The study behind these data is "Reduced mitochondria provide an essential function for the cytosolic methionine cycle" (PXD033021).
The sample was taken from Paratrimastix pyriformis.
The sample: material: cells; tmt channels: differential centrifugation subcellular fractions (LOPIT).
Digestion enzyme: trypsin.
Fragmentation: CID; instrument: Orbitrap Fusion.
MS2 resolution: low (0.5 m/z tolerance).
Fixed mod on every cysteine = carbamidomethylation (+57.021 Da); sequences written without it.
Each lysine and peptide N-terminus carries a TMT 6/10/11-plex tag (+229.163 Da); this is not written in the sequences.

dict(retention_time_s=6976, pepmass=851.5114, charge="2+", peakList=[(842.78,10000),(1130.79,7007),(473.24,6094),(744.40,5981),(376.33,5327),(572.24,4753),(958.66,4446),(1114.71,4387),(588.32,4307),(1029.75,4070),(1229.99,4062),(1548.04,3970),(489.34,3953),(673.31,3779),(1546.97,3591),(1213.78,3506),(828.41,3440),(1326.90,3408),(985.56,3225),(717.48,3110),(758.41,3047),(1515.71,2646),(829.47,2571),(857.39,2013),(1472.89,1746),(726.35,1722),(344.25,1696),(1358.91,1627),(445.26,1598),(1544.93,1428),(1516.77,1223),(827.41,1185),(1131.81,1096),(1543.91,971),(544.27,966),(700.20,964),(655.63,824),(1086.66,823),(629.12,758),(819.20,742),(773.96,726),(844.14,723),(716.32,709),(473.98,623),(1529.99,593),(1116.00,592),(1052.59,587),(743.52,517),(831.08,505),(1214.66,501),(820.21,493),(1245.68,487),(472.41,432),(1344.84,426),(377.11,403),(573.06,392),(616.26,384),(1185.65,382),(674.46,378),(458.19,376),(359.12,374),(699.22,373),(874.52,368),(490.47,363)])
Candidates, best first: {"NEVTALQEVLK": "confident"}
Monoisotopic mass: 1701.0078 Da; Error: +0.2 ppm; Bond coverage: 10 of 10; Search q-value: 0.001; Observed mass: 1701.008 Da; Order not fixed by the main ion series: none
Labelled peaks:
  344.25 b1+
  359.12 y1-NH3+
  376.33 y1+
  445.26 a2+
  472.41 y2-NH3+
  473.24 b2+
  489.34 y2+
  490.47 y2+ 13C
  544.27 a3+
  572.24 b3+
  573.06 b3+ 13C
  588.32 y3+
  673.31 b4+
  674.46 b4+ 13C
  717.48 y4+
  726.35 b5-H2O+
  744.40 b5+
  827.41 y5-H2O+
  842.78 p-H2O++
  857.39 b6+
  958.66 y6+
  985.56 b7+
  1029.75 y7+
  1086.66 a8+
  1114.71 b8+
  1130.79 y8+
  1131.81 y8+ 13C
  1185.65 a9+
  1213.78 b9+
  1214.66 b9+ 13C
  1229.99 y9+
  1326.90 b10+
  1358.91 y10+